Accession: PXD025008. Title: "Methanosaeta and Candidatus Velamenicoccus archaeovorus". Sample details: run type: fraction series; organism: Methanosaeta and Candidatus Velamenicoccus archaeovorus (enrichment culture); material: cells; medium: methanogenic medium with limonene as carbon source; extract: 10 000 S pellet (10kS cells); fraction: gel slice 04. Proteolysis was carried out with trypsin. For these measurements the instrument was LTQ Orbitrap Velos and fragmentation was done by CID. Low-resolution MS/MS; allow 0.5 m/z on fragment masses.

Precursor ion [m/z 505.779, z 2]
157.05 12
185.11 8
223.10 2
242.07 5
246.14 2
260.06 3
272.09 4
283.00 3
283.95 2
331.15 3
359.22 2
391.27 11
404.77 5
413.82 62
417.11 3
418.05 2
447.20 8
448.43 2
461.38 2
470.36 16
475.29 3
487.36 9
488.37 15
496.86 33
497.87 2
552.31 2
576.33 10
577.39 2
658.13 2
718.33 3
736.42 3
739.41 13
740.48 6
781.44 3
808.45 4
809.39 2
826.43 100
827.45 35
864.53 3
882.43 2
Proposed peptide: AISYETAKK
Est. probability: 99%
Formula: C45H75N11O15; Monoisotopic mass: 1009.5444 Da; Share of listed intensity explained: 79%; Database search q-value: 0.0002; Observed mass: 1009.543 Da
Explained peaks: 157.05 [a2], 185.11 [b2], 272.09 [b3], 413.82 [y7++], 447.20 [y4], 470.36 [y8++], 496.86 [precursor-H2O++], 576.33 [y5], 577.39 [y5 isotope], 718.33 [b7-H2O], 736.42 [b7], 739.41 [y6], 740.48 [y6 isotope], 808.45 [y7-H2O], 826.43 [y7], 827.45 [y7 isotope], 864.53 [b8]